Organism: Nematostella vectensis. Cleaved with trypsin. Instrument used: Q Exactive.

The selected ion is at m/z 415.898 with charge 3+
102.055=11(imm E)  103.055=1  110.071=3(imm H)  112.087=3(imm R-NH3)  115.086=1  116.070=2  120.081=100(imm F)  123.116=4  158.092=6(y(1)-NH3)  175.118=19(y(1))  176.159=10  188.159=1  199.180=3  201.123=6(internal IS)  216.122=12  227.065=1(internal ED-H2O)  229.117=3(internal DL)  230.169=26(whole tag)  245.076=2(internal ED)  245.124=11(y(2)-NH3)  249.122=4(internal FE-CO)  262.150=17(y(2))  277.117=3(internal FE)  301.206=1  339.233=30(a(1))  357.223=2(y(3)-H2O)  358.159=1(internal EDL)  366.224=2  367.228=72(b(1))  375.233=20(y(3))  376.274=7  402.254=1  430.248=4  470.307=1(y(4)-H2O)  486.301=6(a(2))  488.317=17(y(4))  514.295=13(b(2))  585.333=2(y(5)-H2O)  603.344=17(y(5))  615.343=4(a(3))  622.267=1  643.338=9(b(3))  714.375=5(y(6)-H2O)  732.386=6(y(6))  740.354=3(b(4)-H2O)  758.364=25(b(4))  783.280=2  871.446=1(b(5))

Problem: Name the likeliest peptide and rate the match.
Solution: (tmt)-HFEDLISR, 99%

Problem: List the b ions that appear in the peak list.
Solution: b1, b2, b3, b4 and b5.

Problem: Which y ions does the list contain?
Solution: y1, y2, y3, y4, y5 and y6.

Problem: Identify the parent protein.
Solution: Exocyst complex component Sec3 PIP2-binding N-terminal domain-containing protein (NEMVEDRAFT_v1g228848, A7RVQ5), residues 835 to 842; number of other genes with the same peptide: 1.

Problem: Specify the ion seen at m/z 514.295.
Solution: The m/z 514.295 peak is b(2), meaning the first 2 residues (HF), charge 1+.